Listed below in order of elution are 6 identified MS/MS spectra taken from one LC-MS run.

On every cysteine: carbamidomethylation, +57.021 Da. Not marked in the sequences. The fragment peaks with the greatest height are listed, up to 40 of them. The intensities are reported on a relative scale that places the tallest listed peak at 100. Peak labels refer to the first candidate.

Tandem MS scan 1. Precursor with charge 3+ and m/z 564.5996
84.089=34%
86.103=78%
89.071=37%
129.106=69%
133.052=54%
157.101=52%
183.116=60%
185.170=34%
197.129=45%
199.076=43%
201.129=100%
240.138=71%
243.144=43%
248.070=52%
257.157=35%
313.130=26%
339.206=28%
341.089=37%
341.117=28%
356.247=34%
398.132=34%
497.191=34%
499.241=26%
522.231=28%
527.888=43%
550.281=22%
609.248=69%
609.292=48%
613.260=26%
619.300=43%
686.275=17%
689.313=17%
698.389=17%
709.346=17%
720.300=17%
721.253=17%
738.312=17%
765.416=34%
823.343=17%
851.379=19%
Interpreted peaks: y4 = 522.231 | y5 +S = 609.248 | y6 +E = 738.312 | y7 +L = 851.379 | b6 = 499.241 | y2-H2O = 257.157 | y6-H2O = 720.300 | y6-NH3 = 721.253 | b8-NH3 = 709.346
Potential peptides:
* AGVGVDNIDLESCSQK (probable, 90%)
Modified residues: only the fixed ones | Bonds covered: 5 of 15 | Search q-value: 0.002 | Neutral mass: 1690.777 Da

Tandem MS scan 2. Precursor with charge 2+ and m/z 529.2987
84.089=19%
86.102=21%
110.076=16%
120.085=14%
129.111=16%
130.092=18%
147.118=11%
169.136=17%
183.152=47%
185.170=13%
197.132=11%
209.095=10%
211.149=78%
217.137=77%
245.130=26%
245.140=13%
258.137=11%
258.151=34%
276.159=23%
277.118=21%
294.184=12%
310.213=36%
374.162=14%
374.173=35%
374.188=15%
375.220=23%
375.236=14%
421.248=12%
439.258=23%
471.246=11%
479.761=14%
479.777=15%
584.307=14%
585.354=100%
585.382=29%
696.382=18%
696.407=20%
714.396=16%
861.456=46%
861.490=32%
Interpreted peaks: y2 +EK = 276.159 | y3 +V = 375.220 | y5 +PL = 585.354 | y6 +E = 714.396 | y7 +F = 861.456 | y8++ +P = 479.761 | b2 +VP = 197.132 | y2-H2O = 258.137 | y6-H2O = 696.382 | y8-NH3++ = 471.246 | a2 = 169.136 | int PLV = 310.213 | int PFE = 374.162 | int EPLV = 439.258 | int PFEPL = 584.307
Potential peptides:
* VPFEPLVEK (confident, 99%)
Modified residues: none | Bonds covered: 6 of 8 | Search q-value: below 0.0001 | Protein match: Cysteine--tRNA ligase (cysS, A0ABD7CCS3) | Neutral mass: 1056.583 Da

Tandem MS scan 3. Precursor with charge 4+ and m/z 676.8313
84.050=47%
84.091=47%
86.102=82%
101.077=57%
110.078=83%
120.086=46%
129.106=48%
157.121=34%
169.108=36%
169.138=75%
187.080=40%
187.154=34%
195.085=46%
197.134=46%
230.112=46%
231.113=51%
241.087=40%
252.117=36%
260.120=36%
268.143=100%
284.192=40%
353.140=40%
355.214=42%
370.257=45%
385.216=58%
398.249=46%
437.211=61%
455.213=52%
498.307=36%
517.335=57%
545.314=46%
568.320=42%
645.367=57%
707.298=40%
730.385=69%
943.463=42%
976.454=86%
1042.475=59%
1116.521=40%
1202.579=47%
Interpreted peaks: y3 +THK = 385.216 | y4 +L = 498.307 | y9 = 943.463 | y12 +GTT = 1202.579 | b3 +RQI = 398.249 | b4 +F = 545.314 | b6 +QG = 730.385 | b8 +MD = 976.454 | b2-NH3 = 268.143 | a3 = 370.257 | int GTT = 260.120
Potential peptides:
* RQIFQGMDACVPVGTTGESATLTHK (probable, 90%)
Modified residues: only the fixed ones | Bonds covered: 8 of 24 | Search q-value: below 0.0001 | Protein match: 4-hydroxy-tetrahydrodipicolinate synthase (dapA, O25657) | Neutral mass: 2703.296 Da

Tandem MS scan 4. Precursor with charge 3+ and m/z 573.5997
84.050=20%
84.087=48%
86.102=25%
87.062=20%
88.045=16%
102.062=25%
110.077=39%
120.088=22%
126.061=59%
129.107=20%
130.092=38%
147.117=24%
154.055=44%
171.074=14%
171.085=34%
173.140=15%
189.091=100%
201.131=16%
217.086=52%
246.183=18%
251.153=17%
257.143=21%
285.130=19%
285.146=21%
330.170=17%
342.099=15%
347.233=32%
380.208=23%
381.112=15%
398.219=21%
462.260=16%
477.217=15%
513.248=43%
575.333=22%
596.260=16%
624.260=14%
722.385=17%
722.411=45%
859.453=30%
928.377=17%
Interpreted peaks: y1 +K = 147.117 | y2 +V = 246.183 | y3 +T = 347.233 | y4 +D = 462.260 | y5 +L = 575.333 | y6 +F = 722.411 | y7 +H = 859.453 | b2 +SE = 217.086 | y1-H2O = 129.107 | y1-NH3 = 130.092 | a2 = 189.091 | int LDT = 330.170 | int LHF = 398.219 | int DLHF = 513.248
Potential peptides:
* SEGDNEDLHFLDTVK (confident, 99%)
Modified residues: none | Bonds covered: 8 of 14 | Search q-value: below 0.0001 | Protein match: Fumarate reductase flavoprotein subunit (frdA, O06913) | Neutral mass: 1717.777 Da

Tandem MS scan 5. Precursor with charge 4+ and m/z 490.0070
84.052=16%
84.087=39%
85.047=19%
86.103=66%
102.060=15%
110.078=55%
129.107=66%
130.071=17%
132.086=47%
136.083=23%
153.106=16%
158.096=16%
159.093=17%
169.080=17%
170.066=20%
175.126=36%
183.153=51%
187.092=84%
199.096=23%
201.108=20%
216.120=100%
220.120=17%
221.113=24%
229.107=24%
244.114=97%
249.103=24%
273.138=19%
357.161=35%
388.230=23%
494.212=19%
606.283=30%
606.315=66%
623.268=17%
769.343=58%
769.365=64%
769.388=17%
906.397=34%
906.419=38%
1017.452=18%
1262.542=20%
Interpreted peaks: y4 = 388.230 | y6 +SM = 606.315 | y7 +Y = 769.365 | y8 +H = 906.419 | y11 +PMQ = 1262.542 | b2 +GW = 244.114 | y1-NH3 = 158.096 | y9-NH3 = 1017.452 | y11-NH3++ = 623.268 | a2 = 216.120 | int PMQ = 357.161 | int PMQH = 494.212 | immonium W = 159.093
Potential peptides:
* GWIPIKPMQHYSMGGVR (probable, 90%)
Modified residues: none | Bonds covered: 6 of 16 | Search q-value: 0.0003 | Protein match: Fumarate reductase flavoprotein subunit (frdA, O06913) | Neutral mass: 1955.999 Da

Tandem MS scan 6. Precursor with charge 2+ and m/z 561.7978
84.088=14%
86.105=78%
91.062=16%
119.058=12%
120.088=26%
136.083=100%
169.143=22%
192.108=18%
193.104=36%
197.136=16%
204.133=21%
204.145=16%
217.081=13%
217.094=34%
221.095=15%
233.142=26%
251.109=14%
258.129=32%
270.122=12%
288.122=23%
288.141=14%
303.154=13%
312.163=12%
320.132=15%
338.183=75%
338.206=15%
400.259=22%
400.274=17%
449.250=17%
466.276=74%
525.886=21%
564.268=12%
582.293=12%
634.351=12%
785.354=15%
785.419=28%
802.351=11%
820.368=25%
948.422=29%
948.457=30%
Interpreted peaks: y2 +GK = 204.133 | y4 +PV = 400.259 | y6 +FS = 634.351 | b7 = 820.368 | b7-H2O = 802.351
Potential peptides:
* M[+15.9949]LDLFSPVGK (probable, 90%)
Modified residues: oxidation on M1 | Bonds covered: 4 of 9 | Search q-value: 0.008 | Protein match: Transcription termination factor Rho (rho, P56466) | Neutral mass: 1121.581 Da

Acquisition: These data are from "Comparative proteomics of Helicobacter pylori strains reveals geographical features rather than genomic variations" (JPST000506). Experimental condition: organism: Helicobacter pylori. The digest was prepared with trypsin.